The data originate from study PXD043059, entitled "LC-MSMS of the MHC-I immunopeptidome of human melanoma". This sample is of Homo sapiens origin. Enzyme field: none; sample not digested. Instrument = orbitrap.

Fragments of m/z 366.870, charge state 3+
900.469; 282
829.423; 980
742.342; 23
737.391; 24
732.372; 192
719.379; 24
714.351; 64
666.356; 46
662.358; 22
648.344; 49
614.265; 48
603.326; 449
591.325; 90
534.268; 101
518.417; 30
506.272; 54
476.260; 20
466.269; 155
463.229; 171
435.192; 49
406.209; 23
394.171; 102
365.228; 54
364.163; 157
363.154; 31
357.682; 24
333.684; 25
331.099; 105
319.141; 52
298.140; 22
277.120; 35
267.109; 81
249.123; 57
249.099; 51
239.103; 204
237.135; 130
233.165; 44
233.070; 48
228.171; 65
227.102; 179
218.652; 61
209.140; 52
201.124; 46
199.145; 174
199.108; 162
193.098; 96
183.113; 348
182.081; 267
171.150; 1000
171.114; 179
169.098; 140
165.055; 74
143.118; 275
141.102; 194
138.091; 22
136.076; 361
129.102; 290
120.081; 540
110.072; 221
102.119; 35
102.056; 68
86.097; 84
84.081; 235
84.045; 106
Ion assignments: 84.045: Imm-E-H2O, 84.081: Imm-K-NH3, 102.056: Imm-E, 110.072: Imm-H, 136.076: Imm-Y, 141.102: internal AP-CO, 143.118: internal VA-CO, 169.098: internal AP, 171.114: internal VA, 171.150: a2+, 182.081: y1+, 199.108: internal PE-CO, 199.145: b2+, 209.140: internal HV-CO, 227.102: internal PE, 228.171: internal VK, 237.135: internal HV, 239.103: y2+, 249.099: internal EH-H2O, 267.109: internal EH, 298.140: internal APE, 357.682: y6-H2O++, 364.163: internal PEH, 365.228: internal HVK, 406.209: y7-H2O++, 463.229: internal PEHV, 466.269: y4+, 591.325: internal PEHVK, 603.326: y5+, 648.344: internal PEHVKG, 714.351: y6-H2O+, 732.372: y6+, 829.423: y7+, 900.469: y8+
Hits:
1. VVAPEHVKGY (0.99)
Modified residues: none | Chemical formula: C51H79N13O14 | Calculated mass: 1097.5869 Da | Cleavages seen: 7 of 9 | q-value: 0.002 | Protein: Transcription elongation factor SPT5 (SUPT5H, O00267) | Protein positions: 215-224 | Neutral mass: 1097.588 Da | Stretches of unproven order: V7-K8